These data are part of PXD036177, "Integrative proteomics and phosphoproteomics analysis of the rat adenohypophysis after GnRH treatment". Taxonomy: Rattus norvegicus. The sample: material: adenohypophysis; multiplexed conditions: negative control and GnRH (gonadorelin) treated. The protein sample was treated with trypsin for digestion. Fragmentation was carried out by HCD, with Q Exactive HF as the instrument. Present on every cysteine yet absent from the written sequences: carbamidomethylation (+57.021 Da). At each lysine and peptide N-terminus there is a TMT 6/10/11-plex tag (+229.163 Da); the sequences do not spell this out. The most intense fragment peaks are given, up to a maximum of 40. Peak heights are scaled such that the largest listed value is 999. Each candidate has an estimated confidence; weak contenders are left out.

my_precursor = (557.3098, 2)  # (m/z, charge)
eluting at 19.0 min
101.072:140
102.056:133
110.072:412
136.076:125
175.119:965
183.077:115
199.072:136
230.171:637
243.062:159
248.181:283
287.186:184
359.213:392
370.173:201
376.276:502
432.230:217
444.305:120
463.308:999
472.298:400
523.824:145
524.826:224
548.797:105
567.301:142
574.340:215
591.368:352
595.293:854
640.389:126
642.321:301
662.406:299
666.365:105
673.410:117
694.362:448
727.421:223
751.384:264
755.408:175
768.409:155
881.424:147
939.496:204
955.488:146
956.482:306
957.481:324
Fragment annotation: 175.119 y(1), 642.321 y(6), 755.408 y(7), 359.213 b(1), 472.298 b(2), 640.389 b(4), 727.421 b(5), 939.496 b(7), 370.173 y(3)-NH3, 444.305 a(2), 548.797 parent-NH3^2, 102.056 imm E, 230.171 intact tag
Top hit: EIPASPDR (98%)
Modified residues: only the fixed ones
Mass error: +1.9 ppm
Share of listed intensity explained: 35%
From protein: Tankyrase 1 binding protein 1 (Tnks1bp1, D3ZF26)
Position in protein: 169-176